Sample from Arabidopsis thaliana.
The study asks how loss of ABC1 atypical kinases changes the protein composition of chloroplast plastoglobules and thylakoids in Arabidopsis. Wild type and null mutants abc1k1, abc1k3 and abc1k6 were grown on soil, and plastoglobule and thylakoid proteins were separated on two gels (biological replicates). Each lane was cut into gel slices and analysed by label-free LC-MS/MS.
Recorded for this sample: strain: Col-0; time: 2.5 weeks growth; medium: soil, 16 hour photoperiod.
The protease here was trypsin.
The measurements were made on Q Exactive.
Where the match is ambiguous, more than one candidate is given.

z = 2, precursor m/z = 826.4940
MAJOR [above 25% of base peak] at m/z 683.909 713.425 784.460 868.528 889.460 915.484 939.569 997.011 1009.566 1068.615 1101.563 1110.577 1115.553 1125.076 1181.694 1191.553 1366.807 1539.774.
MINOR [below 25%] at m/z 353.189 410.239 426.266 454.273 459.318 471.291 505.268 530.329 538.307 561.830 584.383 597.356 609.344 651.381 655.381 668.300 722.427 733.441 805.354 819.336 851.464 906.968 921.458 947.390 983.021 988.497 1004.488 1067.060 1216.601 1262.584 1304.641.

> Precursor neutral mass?
Subtract 1.00728 from the m/z and multiply the result by 2: 1650.973 Da.

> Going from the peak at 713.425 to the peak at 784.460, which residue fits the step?
Observed 71.035, residue mass 71.037, matched to alanine (A).

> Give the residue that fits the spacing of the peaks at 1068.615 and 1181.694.
For a gap of 113.079, the match is leucine or isoleucine (L/I), with residue mass 113.084.

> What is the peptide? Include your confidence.
SVVK(+57.02)LEAPQLAQIAK
Conf.: strong, 90%

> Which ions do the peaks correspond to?
410.239 -> internal APQL, 454.273 -> b4-NH3, 471.291 -> b4, 530.329 -> y5, 561.830 -> b10++, 584.383 -> b5, 597.356 -> b11++, 651.381 -> internal PQLAQI, 683.909 -> y12++, 713.425 -> b6, 733.441 -> y13++, 784.460 -> b7, 868.528 -> y8, 939.569 -> y9, 1009.566 -> b9, 1068.615 -> y10, 1181.694 -> y11, 1366.807 -> y12

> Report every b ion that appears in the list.
b4, b5, b6, b7, b9, b10 and b11.

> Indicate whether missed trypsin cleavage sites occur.
No, none.

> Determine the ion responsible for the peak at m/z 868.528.
Assignment for m/z 868.528: y8, i.e. the last 8 residues (PQLAQIAK), charge 1+.